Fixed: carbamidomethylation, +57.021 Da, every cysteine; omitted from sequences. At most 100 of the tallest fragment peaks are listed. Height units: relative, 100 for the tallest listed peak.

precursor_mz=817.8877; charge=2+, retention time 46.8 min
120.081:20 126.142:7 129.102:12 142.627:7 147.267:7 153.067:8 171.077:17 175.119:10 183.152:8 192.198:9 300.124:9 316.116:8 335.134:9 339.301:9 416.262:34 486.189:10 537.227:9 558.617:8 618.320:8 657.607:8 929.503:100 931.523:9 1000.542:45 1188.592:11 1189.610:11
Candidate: TSEEGMAPLTSDAVAR
Reliability: highly likely, 90%
Next best: n/a
Mods: none | Precursor mass error: -0.6 ppm | Share of listed intensity explained: 60% | Bond coverage: 6 of 15 | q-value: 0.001 | Order not shown by the fragments: T1-E4, G5-M6, P8-T10, S11-D12, A13-A15
Fragment ions:
mz,ion
171.077,b2-H2O
175.119,y1
316.116,internal EEG
416.262,y4
618.320,y6
929.503,y9
1000.542,y10
1188.592,y12

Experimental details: Protease used: trypsin. For these measurements the instrument was Q Exactive and fragmentation was done by HCD.